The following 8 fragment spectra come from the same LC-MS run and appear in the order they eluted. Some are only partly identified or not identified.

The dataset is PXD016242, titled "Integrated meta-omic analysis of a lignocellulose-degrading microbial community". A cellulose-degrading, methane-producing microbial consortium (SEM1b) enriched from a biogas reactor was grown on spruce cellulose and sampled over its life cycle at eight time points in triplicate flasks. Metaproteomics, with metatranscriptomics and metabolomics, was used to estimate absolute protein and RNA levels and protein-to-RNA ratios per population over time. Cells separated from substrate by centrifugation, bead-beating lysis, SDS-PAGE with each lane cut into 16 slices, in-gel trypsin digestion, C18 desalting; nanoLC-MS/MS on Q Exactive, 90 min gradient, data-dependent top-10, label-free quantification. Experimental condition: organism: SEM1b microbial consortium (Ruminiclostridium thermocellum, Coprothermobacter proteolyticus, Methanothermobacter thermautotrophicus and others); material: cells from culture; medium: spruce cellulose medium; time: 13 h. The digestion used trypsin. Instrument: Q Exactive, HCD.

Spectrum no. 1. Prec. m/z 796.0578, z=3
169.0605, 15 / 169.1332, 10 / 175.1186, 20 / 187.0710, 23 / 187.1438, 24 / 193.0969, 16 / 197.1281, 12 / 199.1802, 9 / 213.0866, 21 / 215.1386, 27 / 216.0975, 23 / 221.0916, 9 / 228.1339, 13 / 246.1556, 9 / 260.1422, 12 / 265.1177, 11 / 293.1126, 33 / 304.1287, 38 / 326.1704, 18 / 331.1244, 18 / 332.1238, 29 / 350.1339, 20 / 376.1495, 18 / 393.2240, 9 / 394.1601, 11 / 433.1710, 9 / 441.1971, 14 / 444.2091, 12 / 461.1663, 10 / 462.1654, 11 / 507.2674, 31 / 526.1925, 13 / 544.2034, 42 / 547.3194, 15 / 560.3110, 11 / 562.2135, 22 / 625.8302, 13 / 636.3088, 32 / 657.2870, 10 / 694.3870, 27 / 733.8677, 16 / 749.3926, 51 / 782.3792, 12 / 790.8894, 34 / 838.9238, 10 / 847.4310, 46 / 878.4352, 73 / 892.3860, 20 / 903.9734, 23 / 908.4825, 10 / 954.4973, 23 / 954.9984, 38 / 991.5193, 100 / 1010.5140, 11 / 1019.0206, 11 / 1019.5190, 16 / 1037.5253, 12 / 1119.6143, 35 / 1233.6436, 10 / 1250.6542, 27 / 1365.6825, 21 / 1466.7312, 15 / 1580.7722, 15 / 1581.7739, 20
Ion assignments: no assignments
Likeliest peptide: unidentified

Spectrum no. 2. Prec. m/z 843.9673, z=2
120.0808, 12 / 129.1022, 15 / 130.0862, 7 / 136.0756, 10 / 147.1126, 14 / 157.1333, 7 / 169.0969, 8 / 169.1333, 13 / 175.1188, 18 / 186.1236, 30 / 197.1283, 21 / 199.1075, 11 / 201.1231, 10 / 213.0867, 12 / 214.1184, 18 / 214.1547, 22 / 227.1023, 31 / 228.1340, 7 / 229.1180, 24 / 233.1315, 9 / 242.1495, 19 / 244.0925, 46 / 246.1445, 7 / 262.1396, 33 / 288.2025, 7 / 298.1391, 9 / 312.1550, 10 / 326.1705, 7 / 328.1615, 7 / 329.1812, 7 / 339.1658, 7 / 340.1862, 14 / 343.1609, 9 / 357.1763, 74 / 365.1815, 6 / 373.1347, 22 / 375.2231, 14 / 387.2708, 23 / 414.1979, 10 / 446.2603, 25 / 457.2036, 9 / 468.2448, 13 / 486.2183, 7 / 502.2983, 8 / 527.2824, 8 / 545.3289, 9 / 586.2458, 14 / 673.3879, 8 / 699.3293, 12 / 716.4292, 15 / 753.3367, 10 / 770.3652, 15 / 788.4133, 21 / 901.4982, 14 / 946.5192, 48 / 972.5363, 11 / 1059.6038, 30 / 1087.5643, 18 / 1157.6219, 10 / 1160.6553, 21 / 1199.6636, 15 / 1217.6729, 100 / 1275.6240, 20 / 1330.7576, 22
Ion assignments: y1 175.1188; y2 288.2025; y3 387.2708; y4 502.2983; y6 716.4292; y8 946.5192; y9 1059.6038; y10 1160.6553; y11 1217.6729; y12 1330.7576; b2 229.1180; b3 357.1763; b5 527.2824; y11-H2O 1199.6636; b3-H2O 339.1658; a2 201.1231; a3 329.1812; internal-N(+0.98)QIG 414.1979
Likeliest peptide: LN(+0.98)QIGTLTETLDVIR
Confidence: 0.80
Competing matches: LNQ(+0.98)IGTLTETLDVIR - 0.15

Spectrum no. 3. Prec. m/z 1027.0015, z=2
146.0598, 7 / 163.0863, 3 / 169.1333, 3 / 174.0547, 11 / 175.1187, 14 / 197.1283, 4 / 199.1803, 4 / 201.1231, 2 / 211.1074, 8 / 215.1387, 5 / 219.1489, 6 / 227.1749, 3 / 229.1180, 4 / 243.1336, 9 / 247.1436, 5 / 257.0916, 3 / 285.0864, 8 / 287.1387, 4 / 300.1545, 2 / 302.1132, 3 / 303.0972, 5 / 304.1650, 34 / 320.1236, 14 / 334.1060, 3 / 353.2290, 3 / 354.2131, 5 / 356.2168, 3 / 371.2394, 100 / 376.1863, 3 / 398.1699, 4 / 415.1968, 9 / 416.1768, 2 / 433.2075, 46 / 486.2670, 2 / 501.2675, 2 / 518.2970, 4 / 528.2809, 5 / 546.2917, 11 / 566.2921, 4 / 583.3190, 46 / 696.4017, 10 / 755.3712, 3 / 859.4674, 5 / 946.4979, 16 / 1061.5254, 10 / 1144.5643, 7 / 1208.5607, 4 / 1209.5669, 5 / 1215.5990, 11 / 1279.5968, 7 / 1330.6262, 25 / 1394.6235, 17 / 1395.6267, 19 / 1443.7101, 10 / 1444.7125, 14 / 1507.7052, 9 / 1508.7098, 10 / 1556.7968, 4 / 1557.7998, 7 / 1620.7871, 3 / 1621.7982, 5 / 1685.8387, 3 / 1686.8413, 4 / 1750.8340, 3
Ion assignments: y1 175.1187; y3 371.2394; y4 486.2670; y5 583.3190; y6 696.4017; y7 859.4674; y8 946.4979; y9 1061.5254; y10 1208.5607; y11 1279.5968; y12 1394.6235; y13 1507.7052; y14 1620.7871; b2 304.1650; b3 433.2075; b4 546.2917; y3-H2O 353.2290; y3-NH3 354.2131; y5-NH3 566.2921; y10-CH4SO 1144.5643; y11-CH4SO 1215.5990; y12-CH4SO 1330.6262; y13-CH4SO 1443.7101; y14-CH4SO 1556.7968; y15-CH4SO 1685.8387; b3-H2O 415.1968; b4-H2O 528.2809; a4 518.2970; internal-PV-CO 169.1333; internal-PV 197.1283; internal-LI-CO 199.1803; internal-ID-CO 201.1231; internal-EL-CO 215.1387; internal-LI 227.1749; internal-ID 229.1180; internal-EL 243.1336; internal-IDA 300.1545; internal-W(+3.99)E-H2O 302.1132; internal-W(+3.99)E 320.1236; internal-DAM(+15.99) 334.1060; internal-ELI 356.2168; y10+i 1209.5669; y12+i 1395.6267; y13-CH4SO+i 1444.7125; y13+i 1508.7098; y14-CH4SO+i 1557.7998; y14+i 1621.7982; y15-CH4SO+i 1686.8413
Likeliest peptide: IW(+3.99)ELIDAM(+15.99)DSYIPDPVR
Confidence: 0.85

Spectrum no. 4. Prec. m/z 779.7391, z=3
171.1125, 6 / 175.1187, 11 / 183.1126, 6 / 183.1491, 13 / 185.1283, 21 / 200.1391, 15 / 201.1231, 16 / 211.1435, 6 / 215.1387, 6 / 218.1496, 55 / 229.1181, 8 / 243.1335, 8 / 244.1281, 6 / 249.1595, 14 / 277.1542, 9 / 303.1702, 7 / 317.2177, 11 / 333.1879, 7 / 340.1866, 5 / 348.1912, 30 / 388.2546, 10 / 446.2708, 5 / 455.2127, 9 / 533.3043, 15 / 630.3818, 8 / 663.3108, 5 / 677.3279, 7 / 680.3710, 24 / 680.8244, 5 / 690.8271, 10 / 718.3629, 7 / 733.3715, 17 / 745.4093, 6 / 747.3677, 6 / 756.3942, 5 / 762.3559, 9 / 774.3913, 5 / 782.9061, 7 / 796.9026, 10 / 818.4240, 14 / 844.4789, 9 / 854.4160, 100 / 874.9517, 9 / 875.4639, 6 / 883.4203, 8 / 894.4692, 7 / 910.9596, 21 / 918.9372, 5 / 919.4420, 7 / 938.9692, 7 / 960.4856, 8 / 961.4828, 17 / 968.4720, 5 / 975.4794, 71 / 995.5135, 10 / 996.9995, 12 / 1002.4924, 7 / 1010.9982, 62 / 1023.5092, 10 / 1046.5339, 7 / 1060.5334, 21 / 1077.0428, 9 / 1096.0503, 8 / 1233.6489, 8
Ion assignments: no assignments
Likeliest peptide: unknown

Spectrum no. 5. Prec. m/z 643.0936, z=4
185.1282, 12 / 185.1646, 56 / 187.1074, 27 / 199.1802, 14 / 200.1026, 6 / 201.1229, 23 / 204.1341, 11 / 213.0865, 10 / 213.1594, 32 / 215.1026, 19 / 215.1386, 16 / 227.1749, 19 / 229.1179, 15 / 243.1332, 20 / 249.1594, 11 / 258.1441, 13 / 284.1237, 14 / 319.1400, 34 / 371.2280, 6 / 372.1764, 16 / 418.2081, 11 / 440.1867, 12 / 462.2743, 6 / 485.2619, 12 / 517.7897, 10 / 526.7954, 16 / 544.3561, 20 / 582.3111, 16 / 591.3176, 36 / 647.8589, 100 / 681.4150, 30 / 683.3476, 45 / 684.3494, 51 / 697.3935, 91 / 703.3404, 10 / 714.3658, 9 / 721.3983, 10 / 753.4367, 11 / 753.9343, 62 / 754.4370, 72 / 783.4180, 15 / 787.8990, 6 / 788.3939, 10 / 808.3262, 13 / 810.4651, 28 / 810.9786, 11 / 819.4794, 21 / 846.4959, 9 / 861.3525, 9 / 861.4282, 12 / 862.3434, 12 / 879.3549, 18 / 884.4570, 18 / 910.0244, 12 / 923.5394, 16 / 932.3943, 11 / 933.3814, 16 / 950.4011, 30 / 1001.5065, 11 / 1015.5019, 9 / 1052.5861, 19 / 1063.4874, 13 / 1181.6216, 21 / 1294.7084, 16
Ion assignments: y4 544.3561; y5 681.4150; y6 810.4651; y7 923.5394; y7^2 462.2743; y8 1052.5861; y8^2 526.7954; y9 1181.6216; y9^2 591.3176; y10 1294.7084; y10^2 647.8589; y11^2 697.3935; y12^2 753.9343; y16^2 910.0244; b3 319.1400; b4 418.2081; b8 808.3262; b10 950.4011; b11 1063.4874; y8-H2O^2 517.7897; y9-H2O^2 582.3111; b9-H2O 861.3525; b9-NH3 862.3434; b10-H2O 932.3943; b10-NH3 933.3814; internal-AI 185.1282; internal-LV-CO 185.1646; internal-IL-CO 199.1802; internal-GAA 200.1026; internal-LV 213.1594; internal-LE-CO 215.1386; internal-IL 227.1749; internal-LE 243.1332; internal-LEE 372.1764; internal-LEEL 485.2619; y12^2+i 754.4370
Likeliest peptide: NGFVM(+15.99)GEGAAILVLEELEHALK(+57.02)R
Confidence: 0.65

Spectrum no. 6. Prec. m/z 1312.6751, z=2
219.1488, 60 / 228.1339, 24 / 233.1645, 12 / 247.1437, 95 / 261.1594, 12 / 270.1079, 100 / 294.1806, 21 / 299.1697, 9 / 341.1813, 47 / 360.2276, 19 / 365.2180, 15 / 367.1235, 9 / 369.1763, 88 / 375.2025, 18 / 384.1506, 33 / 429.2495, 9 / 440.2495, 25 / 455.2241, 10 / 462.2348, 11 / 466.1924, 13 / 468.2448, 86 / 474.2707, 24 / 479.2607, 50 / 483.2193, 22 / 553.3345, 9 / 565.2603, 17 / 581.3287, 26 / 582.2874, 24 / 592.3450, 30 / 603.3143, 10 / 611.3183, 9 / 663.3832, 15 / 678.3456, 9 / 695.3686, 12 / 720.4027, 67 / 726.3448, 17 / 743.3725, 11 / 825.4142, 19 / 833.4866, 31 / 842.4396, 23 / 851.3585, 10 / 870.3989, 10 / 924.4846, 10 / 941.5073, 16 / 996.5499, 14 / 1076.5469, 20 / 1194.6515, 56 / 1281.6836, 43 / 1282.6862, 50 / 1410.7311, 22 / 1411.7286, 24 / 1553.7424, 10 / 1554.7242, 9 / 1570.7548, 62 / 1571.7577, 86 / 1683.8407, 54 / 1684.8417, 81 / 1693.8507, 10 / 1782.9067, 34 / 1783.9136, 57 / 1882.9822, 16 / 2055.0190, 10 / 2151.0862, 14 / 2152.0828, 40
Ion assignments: y2 294.1806; y3 365.2180; y4 479.2607; y5 592.3450; y6 663.3832; y7 720.4027; y8 833.4866; y9 996.5499; y16 1782.9067; y20 2151.0862; b2 261.1594; b3 360.2276; b4 474.2707; b7 743.3725; b8 842.4396; y4-NH3 462.2348; b6-NH3 611.3183; b7-NH3 726.3448; b8-NH3 825.4142; a2 233.1645; internal-PGD 270.1079; internal-AIN 299.1697; internal-PGDV 369.1763; internal-NPGD 384.1506; y16+i 1783.9136
Likeliest peptide: IFVNPGDVIIC(+57.02)ESPSYLGAINAFK
Confidence: 0.75

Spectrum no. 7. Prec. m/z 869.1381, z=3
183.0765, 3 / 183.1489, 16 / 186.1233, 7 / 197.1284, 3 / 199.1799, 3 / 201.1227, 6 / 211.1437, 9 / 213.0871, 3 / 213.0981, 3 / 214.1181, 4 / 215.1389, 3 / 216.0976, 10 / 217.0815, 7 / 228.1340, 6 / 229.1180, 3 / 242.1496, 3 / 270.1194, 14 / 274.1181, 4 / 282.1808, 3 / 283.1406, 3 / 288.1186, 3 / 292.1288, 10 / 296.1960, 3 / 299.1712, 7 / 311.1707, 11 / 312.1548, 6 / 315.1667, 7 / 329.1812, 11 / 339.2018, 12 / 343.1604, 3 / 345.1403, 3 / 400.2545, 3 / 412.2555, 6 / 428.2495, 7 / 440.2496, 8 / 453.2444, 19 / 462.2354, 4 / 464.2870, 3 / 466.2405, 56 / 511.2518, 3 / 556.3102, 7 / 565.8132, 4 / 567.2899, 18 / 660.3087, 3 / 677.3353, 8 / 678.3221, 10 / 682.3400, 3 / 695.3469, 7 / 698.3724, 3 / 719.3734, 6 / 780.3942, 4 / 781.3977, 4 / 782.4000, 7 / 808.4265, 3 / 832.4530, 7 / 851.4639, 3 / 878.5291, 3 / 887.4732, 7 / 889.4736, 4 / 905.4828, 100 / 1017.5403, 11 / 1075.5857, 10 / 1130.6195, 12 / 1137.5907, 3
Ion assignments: y2 213.0981; y3 270.1194; y5 466.2405; y6 567.2899; y7 695.3469; y8 808.4265; y9 905.4828; y9^2 453.2444; y11 1075.5857; y18^2 887.4732; b2 201.1227; b3 329.1812; b4 428.2495; b5 556.3102; b6 719.3734; b7 832.4530; b8 889.4736; b9 1017.5403; b10 1130.6195; y7-H2O 677.3353; y7-NH3 678.3221; b3-H2O 311.1707; b3-NH3 312.1548; a4 400.2545; internal-IP-CO 183.1489; internal-PV 197.1284; internal-IP 211.1437; internal-VGG 214.1181; internal-SQ 216.0976; internal-SE 217.0815; internal-QV 228.1340; internal-QL 242.1496; internal-SEA 288.1186; internal-QY 292.1288; internal-LGQ 299.1712; internal-SQV 315.1667; internal-PIQ 339.2018; internal-SEAG 345.1403; internal-LGQL 412.2555; internal-PIQT 440.2496; internal-QYLG 462.2354
Likeliest peptide: ISQVQYLGQLLSEAGIPIQTPVGGH
Confidence: 0.99

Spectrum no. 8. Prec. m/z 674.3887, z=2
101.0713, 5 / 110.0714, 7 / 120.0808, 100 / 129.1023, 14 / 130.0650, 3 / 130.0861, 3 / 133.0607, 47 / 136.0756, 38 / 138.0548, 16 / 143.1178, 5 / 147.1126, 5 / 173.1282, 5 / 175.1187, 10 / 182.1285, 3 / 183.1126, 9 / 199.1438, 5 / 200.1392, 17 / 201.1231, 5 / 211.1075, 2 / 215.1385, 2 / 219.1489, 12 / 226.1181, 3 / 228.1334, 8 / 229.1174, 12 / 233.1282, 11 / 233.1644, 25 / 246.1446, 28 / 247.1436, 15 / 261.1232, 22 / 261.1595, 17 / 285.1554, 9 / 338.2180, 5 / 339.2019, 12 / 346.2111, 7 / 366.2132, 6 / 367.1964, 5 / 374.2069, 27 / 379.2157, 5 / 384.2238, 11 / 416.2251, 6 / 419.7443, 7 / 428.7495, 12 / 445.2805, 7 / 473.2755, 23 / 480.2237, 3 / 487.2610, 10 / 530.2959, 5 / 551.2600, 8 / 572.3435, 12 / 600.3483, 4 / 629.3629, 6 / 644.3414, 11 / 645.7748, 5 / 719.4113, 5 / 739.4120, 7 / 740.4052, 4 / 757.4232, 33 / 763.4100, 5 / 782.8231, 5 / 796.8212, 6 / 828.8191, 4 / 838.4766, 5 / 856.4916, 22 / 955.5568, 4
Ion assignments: y1 133.0607; y2 246.1446; b2 228.1334; b3 285.1554; b4 384.2238; b6 644.3414; b7 757.4232; b8 856.4916; b9 955.5568; y2-NH3 229.1174; b2-NH3 211.1075; b4-H2O 366.2132; b4-NH3 367.1964; b7-H2O 739.4120; b8-H2O 838.4766; a1 101.0713; a2 200.1392; internal-VV 199.1438; internal-VF-CO 219.1489; internal-PY-CO 233.1282; internal-FL-CO 233.1644; internal-VF 247.1436; internal-PY 261.1232; internal-FL 261.1595; internal-VVF 346.2111; internal-PYI 374.2069; internal-VPYI 473.2755; internal-PYIVV 572.3435; internal-PYIVVF 719.4113; immonium F 120.0808; immonium Y 136.0756
Likeliest peptide: QVGVPYIVVFLN
Confidence: 0.99